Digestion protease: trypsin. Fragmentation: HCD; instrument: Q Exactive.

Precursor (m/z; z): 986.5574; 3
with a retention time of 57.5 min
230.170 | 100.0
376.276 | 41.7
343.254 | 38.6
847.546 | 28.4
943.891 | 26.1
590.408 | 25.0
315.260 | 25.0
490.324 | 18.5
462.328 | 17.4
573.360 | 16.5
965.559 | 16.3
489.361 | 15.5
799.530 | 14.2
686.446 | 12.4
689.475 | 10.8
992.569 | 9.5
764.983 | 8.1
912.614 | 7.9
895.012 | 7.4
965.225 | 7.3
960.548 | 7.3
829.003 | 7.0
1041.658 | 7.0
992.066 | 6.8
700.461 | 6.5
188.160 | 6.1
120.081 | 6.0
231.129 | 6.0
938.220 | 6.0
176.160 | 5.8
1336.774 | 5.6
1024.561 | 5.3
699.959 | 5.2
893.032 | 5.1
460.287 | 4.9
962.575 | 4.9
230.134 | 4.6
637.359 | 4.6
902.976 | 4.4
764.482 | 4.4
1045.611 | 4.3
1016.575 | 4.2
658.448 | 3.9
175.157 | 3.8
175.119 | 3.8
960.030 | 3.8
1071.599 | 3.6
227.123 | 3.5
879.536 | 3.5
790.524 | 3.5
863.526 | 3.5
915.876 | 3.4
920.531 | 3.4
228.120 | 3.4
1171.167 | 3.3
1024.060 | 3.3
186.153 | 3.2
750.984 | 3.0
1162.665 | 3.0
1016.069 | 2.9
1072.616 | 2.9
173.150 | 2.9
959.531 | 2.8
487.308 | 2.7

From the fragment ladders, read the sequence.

The precursor, m/z 986.5574 with charge state 3+, has neutral mass 2956.650 Da.

Series: y; read from: C-terminus; start: water plus a proton (19.018):
y1 376.276: +357.258 = K(+229.16)
y2 489.361: +113.085 = L/I
y3 590.408: +101.047 = T
y4 689.475: +99.067 = V
y5 790.524: +101.049 = T
y6 847.546: +57.022 = G
y7 962.575: +115.029 = D
From the last y ion up to MH+: 1995.08 = a gap, left open

The b series goes from the N-terminus, and its starting value is a proton (1.007):
b1 343.254: +342.247 = L/I with the terminal +229.16
b2 490.324: +147.070 = F
b3 637.359: +147.035 = M(+15.99)
b5 863.526: +226.167 = tentatively L/I + L/I

The complement of y 962.575 lies 1132.56 from b 863.526: a gap, left open

These singly charged ions give only part of the sequence: (tmt)-LFM(ox)<226.167><1132.56>DGTVTLK(tmt). Any L could be I.

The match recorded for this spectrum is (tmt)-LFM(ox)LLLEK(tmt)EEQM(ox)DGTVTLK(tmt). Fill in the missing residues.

226.167 = LL (calculated 226.168)
1132.56 = LEK(tmt)EEQM(ox) (calculated 1132.564)
Calculated mass 2956.647 Da; observed 2956.650 Da.

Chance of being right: 98%
What each peak is:
- 120.081: immonium F
- 230.170: cleaved tag
- 315.260: a1
- 343.254: b1
- 376.276: y1
- 462.328: a2
- 489.361: y2
- 490.324: b2
- 573.360: b3-CH4SO
- 590.408: y3
- 637.359: b3
- 686.446: b4-CH4SO
- 689.475: y4
- 790.524: y5
- 799.530: b5-CH4SO
- 847.546: y6
- 863.526: b5
- 912.614: b6-CH4SO
- 962.575: y7
- 965.225: parent-CH4SO^3
- 965.559: parent-CH4SO^3 M+1
- 1041.658: b7-CH4SO
- 1045.611: y8-CH4SO